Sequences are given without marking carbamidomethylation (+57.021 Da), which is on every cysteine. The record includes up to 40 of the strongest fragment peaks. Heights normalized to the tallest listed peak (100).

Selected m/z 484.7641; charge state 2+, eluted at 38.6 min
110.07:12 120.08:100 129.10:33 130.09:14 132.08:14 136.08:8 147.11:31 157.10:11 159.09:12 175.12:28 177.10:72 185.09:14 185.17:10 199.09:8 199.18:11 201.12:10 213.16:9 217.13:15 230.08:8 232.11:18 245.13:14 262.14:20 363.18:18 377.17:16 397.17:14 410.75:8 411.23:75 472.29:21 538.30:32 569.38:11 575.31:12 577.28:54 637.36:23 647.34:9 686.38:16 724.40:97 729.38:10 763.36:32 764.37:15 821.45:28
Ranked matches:
1. FPSVSLYR (confident, 99%)
Error: +1.0 ppm | Share of listed intensity explained: 48% | Bonds covered: 5 of 7 | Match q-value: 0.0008 | Residues whose order the peaks leave open: S5-Y7
Interpreted peaks: 120.08 = immonium F, 136.08 = immonium Y, 157.10 = int(PS-CO), 175.12 = y1, 185.09 = int(PS), 201.12 = int(SL), 217.13 = a2, 245.13 = b2, 411.23 = y7^2, 538.30 = y4, 637.36 = y5, 647.34 = int(PSVSLY), 724.40 = y6, 821.45 = y7

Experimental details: The sample material stems from Scophthalmus maximus. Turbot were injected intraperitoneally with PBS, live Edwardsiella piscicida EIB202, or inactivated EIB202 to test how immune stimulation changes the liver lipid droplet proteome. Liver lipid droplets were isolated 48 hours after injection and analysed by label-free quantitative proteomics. The sample: material: liver lipid droplets; time: 48 hours post-injection; treatment: PBS injection (control). The sample was digested using trypsin. The mass spectrometer used was Q Exactive HF, with HCD as the fragmentation method.